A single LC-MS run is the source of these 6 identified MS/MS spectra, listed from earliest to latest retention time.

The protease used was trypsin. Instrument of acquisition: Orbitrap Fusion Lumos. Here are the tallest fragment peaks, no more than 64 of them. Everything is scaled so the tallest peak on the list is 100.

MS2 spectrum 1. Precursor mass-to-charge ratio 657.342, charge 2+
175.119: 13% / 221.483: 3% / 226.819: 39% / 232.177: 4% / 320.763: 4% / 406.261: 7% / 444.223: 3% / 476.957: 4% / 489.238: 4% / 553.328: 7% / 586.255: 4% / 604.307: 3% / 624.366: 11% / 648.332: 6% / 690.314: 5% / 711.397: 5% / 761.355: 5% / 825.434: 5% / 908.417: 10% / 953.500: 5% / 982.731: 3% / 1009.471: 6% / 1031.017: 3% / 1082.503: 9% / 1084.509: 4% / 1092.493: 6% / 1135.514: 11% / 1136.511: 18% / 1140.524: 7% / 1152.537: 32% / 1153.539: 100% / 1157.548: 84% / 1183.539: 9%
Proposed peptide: (tmtpro)-TFASNQGER - 0.99
Formula: C49[13C]7H89N15[15N]2O19 | Matched intensity: 20% | Cleavages seen: 7 of 8
Annotated peaks:
175.119: 13% "y1" / 221.483: 3% "?" / 226.819: 39% "?" / 232.177: 4% "?" / 320.763: 4% "?" / 406.261: 7% "b1" / 444.223: 3% "?" / 476.957: 4% "?" / 489.238: 4% "y4" / 553.328: 7% "b2" / 586.255: 4% "y5-NH3" / 604.307: 3% "?" / 624.366: 11% "b3" / 648.332: 6% "precursor-H2O 2+" / 690.314: 5% "y6" / 711.397: 5% "b4" / 761.355: 5% "y7" / 825.434: 5% "b5" / 908.417: 10% "y8" / 953.500: 5% "b6" / 982.731: 3% "?" / 1009.471: 6% "?" / 1031.017: 3% "?" / 1082.503: 9% "?" / 1084.509: 4% "?" / 1092.493: 6% "?" / 1135.514: 11% "?" / 1136.511: 18% "?" / 1140.524: 7% "?" / 1152.537: 32% "?" / 1153.539: 100% "?" / 1157.548: 84% "?" / 1183.539: 9% "?"

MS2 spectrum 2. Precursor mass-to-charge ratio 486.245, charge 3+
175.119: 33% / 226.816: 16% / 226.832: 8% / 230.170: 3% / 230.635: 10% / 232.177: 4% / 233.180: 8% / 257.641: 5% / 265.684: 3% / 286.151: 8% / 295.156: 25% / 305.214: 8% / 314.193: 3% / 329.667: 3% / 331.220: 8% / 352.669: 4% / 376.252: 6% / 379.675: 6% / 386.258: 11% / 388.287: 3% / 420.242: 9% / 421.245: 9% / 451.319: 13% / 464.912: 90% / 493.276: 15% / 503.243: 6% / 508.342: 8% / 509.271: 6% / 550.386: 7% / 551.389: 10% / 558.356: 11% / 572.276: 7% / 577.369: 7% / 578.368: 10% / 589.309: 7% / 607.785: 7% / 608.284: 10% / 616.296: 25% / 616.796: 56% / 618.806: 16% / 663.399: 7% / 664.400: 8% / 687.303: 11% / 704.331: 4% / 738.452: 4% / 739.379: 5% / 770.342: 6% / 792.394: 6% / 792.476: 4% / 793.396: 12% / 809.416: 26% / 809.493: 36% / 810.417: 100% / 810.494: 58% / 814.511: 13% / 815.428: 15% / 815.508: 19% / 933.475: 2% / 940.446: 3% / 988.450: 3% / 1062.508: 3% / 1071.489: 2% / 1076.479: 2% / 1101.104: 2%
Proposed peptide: (tmtpro)-M(ox)GIMDEERR - 0.95
Formula: C52[13C]7H102N16[15N]2O20S2 | Matched intensity: 29% | Cleavages seen: 7 of 8
Annotated peaks:
175.119: 33% "y1" / 226.816: 16% "?" / 226.832: 8% "?" / 230.170: 3% "?" / 230.635: 10% "y3 2+" / 232.177: 4% "?" / 233.180: 8% "?" / 257.641: 5% "?" / 265.684: 3% "?" / 286.151: 8% "y4-H2O 2+" / 295.156: 25% "y4 2+" / 305.214: 8% "cleaved tag" / 314.193: 3% "y2-NH3" / 329.667: 3% "?" / 331.220: 8% "y2" / 352.669: 4% "y5 2+" / 376.252: 6% "?" / 379.675: 6% "?" / 386.258: 11% "?" / 388.287: 3% "?" / 420.242: 9% "?" / 421.245: 9% "?" / 451.319: 13% "?" / 464.912: 90% "precursor-CH4SO 3+" / 493.276: 15% "?" / 503.243: 6% "y8 2+" / 508.342: 8% "?" / 509.271: 6% "b2" / 550.386: 7% "?" / 551.389: 10% "?" / 558.356: 11% "b3-CH4SO" / 572.276: 7% "y4-NH3" / 577.369: 7% "?" / 578.368: 10% "?" / 589.309: 7% "y4" / 607.785: 7% "?" / 608.284: 10% "?" / 616.296: 25% "?" / 616.796: 56% "?" / 618.806: 16% "?" / 663.399: 7% "?" / 664.400: 8% "?" / 687.303: 11% "y5-NH3" / 704.331: 4% "y5" / 738.452: 4% "?" / 739.379: 5% "?" / 770.342: 6% "?" / 792.394: 6% "?" / 792.476: 4% "?" / 793.396: 12% "?" / 809.416: 26% "?" / 809.493: 36% "?" / 810.417: 100% "?" / 810.494: 58% "?" / 814.511: 13% "?" / 815.428: 15% "?" / 815.508: 19% "?" / 933.475: 2% "?" / 940.446: 3% "?" / 988.450: 3% "y8-NH3" / 1062.508: 3% "b7-CH4SO" / 1071.489: 2% "?" / 1076.479: 2% "?" / 1101.104: 2% "?"

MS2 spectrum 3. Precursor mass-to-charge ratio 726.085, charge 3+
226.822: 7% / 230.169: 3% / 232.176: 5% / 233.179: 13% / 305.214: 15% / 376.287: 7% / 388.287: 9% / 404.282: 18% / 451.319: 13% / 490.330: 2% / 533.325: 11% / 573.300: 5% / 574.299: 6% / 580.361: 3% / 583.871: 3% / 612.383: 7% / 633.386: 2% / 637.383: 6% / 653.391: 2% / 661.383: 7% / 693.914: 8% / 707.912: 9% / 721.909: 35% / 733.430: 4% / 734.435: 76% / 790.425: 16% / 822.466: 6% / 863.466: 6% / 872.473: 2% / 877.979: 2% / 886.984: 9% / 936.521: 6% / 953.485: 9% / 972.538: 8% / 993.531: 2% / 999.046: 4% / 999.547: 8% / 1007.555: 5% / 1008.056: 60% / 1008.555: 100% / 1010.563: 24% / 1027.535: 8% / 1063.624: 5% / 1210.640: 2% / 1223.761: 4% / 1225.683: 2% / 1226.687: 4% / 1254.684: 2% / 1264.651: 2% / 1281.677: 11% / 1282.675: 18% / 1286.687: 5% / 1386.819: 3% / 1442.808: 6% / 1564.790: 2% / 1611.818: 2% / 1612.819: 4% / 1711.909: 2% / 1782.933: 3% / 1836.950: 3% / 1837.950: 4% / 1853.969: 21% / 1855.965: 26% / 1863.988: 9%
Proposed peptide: (tmtpro)-VEQEYGK(tmtpro)PGEK(tmtpro) - 0.99
Formula: C79[13C]21H161N17[15N]6O29 | Matched intensity: 39% | Cleavages seen: 10 of 10
Annotated peaks:
226.822: 7% "?" / 230.169: 3% "?" / 232.176: 5% "?" / 233.179: 13% "?" / 305.214: 15% "cleaved tag" / 376.287: 7% "a1" / 388.287: 9% "?" / 404.282: 18% "b1" / 451.319: 13% "y1" / 490.330: 2% "?" / 533.325: 11% "b2" / 573.300: 5% "?" / 574.299: 6% "?" / 580.361: 3% "y2" / 583.871: 3% "y5 2+" / 612.383: 7% "y6 2+" / 633.386: 2% "a3" / 637.383: 6% "y3" / 653.391: 2% "internal YGK(tmtpro)" / 661.383: 7% "b3" / 693.914: 8% "y7 2+" / 707.912: 9% "?" / 721.909: 35% "b7 2+" / 733.430: 4% "?" / 734.435: 76% "y4" / 790.425: 16% "b4" / 822.466: 6% "y9 2+" / 863.466: 6% "b10 2+" / 872.473: 2% "?" / 877.979: 2% "y10-H2O 2+" / 886.984: 9% "y10 2+" / 936.521: 6% "?" / 953.485: 9% "b5" / 972.538: 8% "?" / 993.531: 2% "?" / 999.046: 4% "?" / 999.547: 8% "?" / 1007.555: 5% "?" / 1008.056: 60% "?" / 1008.555: 100% "?" / 1010.563: 24% "?" / 1027.535: 8% "?" / 1063.624: 5% "?" / 1210.640: 2% "?" / 1223.761: 4% "y6" / 1225.683: 2% "?" / 1226.687: 4% "?" / 1254.684: 2% "?" / 1264.651: 2% "?" / 1281.677: 11% "?" / 1282.675: 18% "?" / 1286.687: 5% "?" / 1386.819: 3% "y7" / 1442.808: 6% "b7" / 1564.790: 2% "?" / 1611.818: 2% "?" / 1612.819: 4% "?" / 1711.909: 2% "?" / 1782.933: 3% "?" / 1836.950: 3% "?" / 1837.950: 4% "?" / 1853.969: 21% "?" / 1855.965: 26% "?" / 1863.988: 9% "?"

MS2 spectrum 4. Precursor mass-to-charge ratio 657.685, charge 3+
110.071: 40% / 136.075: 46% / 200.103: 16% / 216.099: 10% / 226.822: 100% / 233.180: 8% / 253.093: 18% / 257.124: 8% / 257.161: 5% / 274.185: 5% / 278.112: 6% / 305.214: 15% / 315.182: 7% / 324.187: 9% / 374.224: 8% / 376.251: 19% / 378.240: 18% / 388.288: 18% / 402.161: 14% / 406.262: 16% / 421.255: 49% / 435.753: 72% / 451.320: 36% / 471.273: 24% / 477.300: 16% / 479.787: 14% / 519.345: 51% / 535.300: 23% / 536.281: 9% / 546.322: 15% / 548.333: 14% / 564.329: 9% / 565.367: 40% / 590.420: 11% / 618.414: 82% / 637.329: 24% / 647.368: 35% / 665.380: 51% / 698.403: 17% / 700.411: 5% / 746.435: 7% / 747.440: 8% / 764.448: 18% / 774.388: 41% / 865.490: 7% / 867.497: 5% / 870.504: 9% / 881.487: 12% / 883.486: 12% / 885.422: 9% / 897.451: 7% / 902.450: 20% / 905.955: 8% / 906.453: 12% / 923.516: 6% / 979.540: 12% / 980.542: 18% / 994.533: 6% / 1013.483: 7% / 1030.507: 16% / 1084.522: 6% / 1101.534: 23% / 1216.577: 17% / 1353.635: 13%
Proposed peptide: (tmtpro)-TLVHDAQQHTDFVR - 0.99
Formula: C80[13C]7H136N24[15N]2O26 | Matched intensity: 51% | Cleavages seen: 12 of 13
Annotated peaks:
110.071: 40% "immonium H" / 136.075: 46% "?" / 200.103: 16% "internal AQ" / 216.099: 10% "?" / 226.822: 100% "?" / 233.180: 8% "?" / 253.093: 18% "internal HD" / 257.124: 8% "internal QQ" / 257.161: 5% "y2-NH3" / 274.185: 5% "y2" / 278.112: 6% "?" / 305.214: 15% "cleaved tag" / 315.182: 7% "?" / 324.187: 9% "?" / 374.224: 8% "?" / 376.251: 19% "?" / 378.240: 18% "b4 2+" / 388.288: 18% "?" / 402.161: 14% "?" / 406.262: 16% "b1" / 421.255: 49% "y3" / 435.753: 72% "b5 2+" / 451.320: 36% "?" / 471.273: 24% "b6 2+" / 477.300: 16% "?" / 479.787: 14% "?" / 519.345: 51% "b2" / 535.300: 23% "b7 2+" / 536.281: 9% "y4" / 546.322: 15% "?" / 548.333: 14% "?" / 564.329: 9% "?" / 565.367: 40% "?" / 590.420: 11% "a3" / 618.414: 82% "b3" / 637.329: 24% "y5" / 647.368: 35% "?" / 665.380: 51% "?" / 698.403: 17% "?" / 700.411: 5% "?" / 746.435: 7% "?" / 747.440: 8% "?" / 764.448: 18% "?" / 774.388: 41% "y6" / 865.490: 7% "?" / 867.497: 5% "?" / 870.504: 9% "b5" / 881.487: 12% "?" / 883.486: 12% "?" / 885.422: 9% "y7-NH3" / 897.451: 7% "?" / 902.450: 20% "y7" / 905.955: 8% "?" / 906.453: 12% "?" / 923.516: 6% "b6-H2O" / 979.540: 12% "?" / 980.542: 18% "?" / 994.533: 6% "?" / 1013.483: 7% "y8-NH3" / 1030.507: 16% "y8" / 1084.522: 6% "y9-NH3" / 1101.534: 23% "y9" / 1216.577: 17% "y10" / 1353.635: 13% "y11"

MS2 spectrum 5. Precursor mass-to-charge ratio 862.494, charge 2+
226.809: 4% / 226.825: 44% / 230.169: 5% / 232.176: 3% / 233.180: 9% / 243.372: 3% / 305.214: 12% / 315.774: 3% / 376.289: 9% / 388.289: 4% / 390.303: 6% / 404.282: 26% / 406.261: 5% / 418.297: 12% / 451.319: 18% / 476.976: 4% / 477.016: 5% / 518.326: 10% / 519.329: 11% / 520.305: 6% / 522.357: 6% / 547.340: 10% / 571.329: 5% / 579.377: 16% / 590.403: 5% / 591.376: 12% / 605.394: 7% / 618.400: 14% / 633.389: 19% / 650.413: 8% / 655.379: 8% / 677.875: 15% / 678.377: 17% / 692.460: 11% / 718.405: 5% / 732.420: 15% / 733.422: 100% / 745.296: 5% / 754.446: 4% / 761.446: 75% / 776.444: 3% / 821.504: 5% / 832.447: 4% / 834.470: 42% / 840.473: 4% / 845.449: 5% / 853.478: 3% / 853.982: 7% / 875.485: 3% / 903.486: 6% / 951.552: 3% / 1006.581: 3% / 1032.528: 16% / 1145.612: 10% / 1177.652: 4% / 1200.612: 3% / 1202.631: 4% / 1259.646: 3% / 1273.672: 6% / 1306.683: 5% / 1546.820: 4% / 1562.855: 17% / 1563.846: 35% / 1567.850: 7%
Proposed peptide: (tmtpro)-LEGNNAELGAK(tmtpro) - 0.99
Formula: C62[13C]14H128N16[15N]4O24 | Matched intensity: 22% | Cleavages seen: 9 of 10
Annotated peaks:
226.809: 4% "?" / 226.825: 44% "?" / 230.169: 5% "?" / 232.176: 3% "?" / 233.180: 9% "?" / 243.372: 3% "?" / 305.214: 12% "cleaved tag" / 315.774: 3% "?" / 376.289: 9% "?" / 388.289: 4% "?" / 390.303: 6% "a1" / 404.282: 26% "?" / 406.261: 5% "?" / 418.297: 12% "b1" / 451.319: 18% "y1" / 476.976: 4% "?" / 477.016: 5% "?" / 518.326: 10% "?" / 519.329: 11% "?" / 520.305: 6% "?" / 522.357: 6% "y2" / 547.340: 10% "b2" / 571.329: 5% "?" / 579.377: 16% "y3" / 590.403: 5% "?" / 591.376: 12% "?" / 605.394: 7% "?" / 618.400: 14% "?" / 633.389: 19% "?" / 650.413: 8% "?" / 655.379: 8% "?" / 677.875: 15% "?" / 678.377: 17% "?" / 692.460: 11% "y4" / 718.405: 5% "b4" / 732.420: 15% "?" / 733.422: 100% "?" / 745.296: 5% "?" / 754.446: 4% "?" / 761.446: 75% "?" / 776.444: 3% "?" / 821.504: 5% "y5" / 832.447: 4% "b5" / 834.470: 42% "?" / 840.473: 4% "?" / 845.449: 5% "?" / 853.478: 3% "?" / 853.982: 7% "precursor-NH3 2+" / 875.485: 3% "a6" / 903.486: 6% "b6" / 951.552: 3% "?" / 1006.581: 3% "y7" / 1032.528: 16% "b7" / 1145.612: 10% "b8" / 1177.652: 4% "y9" / 1200.612: 3% "?" / 1202.631: 4% "b9" / 1259.646: 3% "?" / 1273.672: 6% "b10" / 1306.683: 5% "y10" / 1546.820: 4% "?" / 1562.855: 17% "?" / 1563.846: 35% "?" / 1567.850: 7% "?"

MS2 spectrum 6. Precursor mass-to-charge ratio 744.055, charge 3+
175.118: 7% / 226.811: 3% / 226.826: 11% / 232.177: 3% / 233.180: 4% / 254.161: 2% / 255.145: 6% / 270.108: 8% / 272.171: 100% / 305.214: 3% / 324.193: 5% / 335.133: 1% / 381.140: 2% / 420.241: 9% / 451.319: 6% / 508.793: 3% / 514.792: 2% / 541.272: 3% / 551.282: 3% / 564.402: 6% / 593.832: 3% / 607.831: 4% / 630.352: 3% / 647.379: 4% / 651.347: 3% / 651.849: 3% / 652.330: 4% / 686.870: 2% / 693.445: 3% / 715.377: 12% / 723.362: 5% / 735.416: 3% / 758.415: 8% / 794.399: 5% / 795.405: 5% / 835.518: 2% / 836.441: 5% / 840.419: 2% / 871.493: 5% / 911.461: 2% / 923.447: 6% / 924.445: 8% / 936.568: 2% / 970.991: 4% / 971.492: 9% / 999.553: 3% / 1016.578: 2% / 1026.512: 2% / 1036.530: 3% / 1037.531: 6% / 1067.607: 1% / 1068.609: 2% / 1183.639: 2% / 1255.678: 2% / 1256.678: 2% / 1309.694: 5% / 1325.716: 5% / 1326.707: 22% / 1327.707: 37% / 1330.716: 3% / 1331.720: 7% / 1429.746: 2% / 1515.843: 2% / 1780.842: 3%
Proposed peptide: (tmtpro)-LGMHDASDEALRVELNR - 0.90
Formula: C87[13C]7H157N27[15N]2O31S | Matched intensity: 9% | Cleavages seen: 6 of 16
Annotated peaks:
175.118: 7% "y1" / 226.811: 3% "?" / 226.826: 11% "?" / 232.177: 3% "?" / 233.180: 4% "?" / 254.161: 2% "?" / 255.145: 6% "?" / 270.108: 8% "?" / 272.171: 100% "?" / 305.214: 3% "cleaved tag" / 324.193: 5% "?" / 335.133: 1% "?" / 381.140: 2% "?" / 420.241: 9% "?" / 451.319: 6% "?" / 508.793: 3% "?" / 514.792: 2% "?" / 541.272: 3% "?" / 551.282: 3% "?" / 564.402: 6% "?" / 593.832: 3% "?" / 607.831: 4% "y10 2+" / 630.352: 3% "y5" / 647.379: 4% "?" / 651.347: 3% "y11 2+" / 651.849: 3% "y11 2+ isotope" / 652.330: 4% "?" / 686.870: 2% "y12 2+" / 693.445: 3% "?" / 715.377: 12% "?" / 723.362: 5% "?" / 735.416: 3% "?" / 758.415: 8% "?" / 794.399: 5% "?" / 795.405: 5% "?" / 835.518: 2% "?" / 836.441: 5% "?" / 840.419: 2% "?" / 871.493: 5% "?" / 911.461: 2% "b6-H2O" / 923.447: 6% "?" / 924.445: 8% "?" / 936.568: 2% "?" / 970.991: 4% "?" / 971.492: 9% "b15 2+" / 999.553: 3% "?" / 1016.578: 2% "?" / 1026.512: 2% "?" / 1036.530: 3% "?" / 1037.531: 6% "?" / 1067.607: 1% "?" / 1068.609: 2% "?" / 1183.639: 2% "?" / 1255.678: 2% "?" / 1256.678: 2% "?" / 1309.694: 5% "?" / 1325.716: 5% "?" / 1326.707: 22% "?" / 1327.707: 37% "?" / 1330.716: 3% "?" / 1331.720: 7% "?" / 1429.746: 2% "?" / 1515.843: 2% "?" / 1780.842: 3% "?"
Likely interfering peptide: (tmtpro)-DMTAAELK(tmtpro) (2+, m/z 743.92): y1 451.319, b2 551.282, y2 564.402, b3 652.330, y3 693.445, b5 794.399, y5 835.518, b6 923.447, y6 936.568, b7 1036.530, y7 1067.607